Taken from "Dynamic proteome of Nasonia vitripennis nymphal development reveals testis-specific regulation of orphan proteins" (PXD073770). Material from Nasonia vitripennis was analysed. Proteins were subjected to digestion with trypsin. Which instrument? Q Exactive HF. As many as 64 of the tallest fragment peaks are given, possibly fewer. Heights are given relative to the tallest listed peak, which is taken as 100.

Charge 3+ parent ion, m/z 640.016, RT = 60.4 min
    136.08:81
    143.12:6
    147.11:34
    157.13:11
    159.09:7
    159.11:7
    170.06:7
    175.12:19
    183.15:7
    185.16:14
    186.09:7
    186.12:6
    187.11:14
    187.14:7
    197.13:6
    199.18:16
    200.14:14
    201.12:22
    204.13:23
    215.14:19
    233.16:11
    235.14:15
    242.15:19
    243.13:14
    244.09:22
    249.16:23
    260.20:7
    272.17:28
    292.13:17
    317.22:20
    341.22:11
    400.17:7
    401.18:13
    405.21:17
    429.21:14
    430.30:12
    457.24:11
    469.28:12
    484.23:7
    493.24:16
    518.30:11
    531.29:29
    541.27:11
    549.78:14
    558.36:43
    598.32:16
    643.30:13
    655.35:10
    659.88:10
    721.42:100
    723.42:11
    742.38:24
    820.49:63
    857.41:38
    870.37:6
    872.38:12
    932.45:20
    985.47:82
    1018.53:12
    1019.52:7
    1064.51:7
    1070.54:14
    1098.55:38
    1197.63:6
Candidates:
1. LRAQEGSDQLVYGALIGK, very high
PTMs: none
Calculated monoisotopic mass: 1917.0320 Da
Explained intensity: 65%
Bond coverage: 13 of 17
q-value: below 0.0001
Protein match: COP9 signalosome complex subunit 6 (100122872, A0A7M7GBS3)
Organism: Nasonia vitripennis
Stretches of unproven order: L1-Q4, G13-A14
Peak labels: 136.08 [Y immonium], 147.11 [y1], 159.11 [y3(2+)], 186.12 [y2-H2O], 187.11 [y2-NH3], 204.13 [y2], 235.14 [b4(2+)], 242.15 [internal QL], 244.09 [internal DQ], 292.13 [internal YGA], 317.22 [y3], 341.22 [internal QLV], 405.21 [internal YGAL], 429.21 [b8(2+)], 430.30 [y4], 469.28 [b4], 484.23 [b9-H2O(2+)], 493.24 [b9(2+)], 541.27 [b10-NH3(2+)], 549.78 [b10(2+)], 558.36 [y6], 598.32 [b5], 655.35 [b6], 721.42 [y7], 742.38 [b7], 820.49 [y8], 857.41 [b8], 985.47 [b9], 1098.55 [b10], 1197.63 [b11]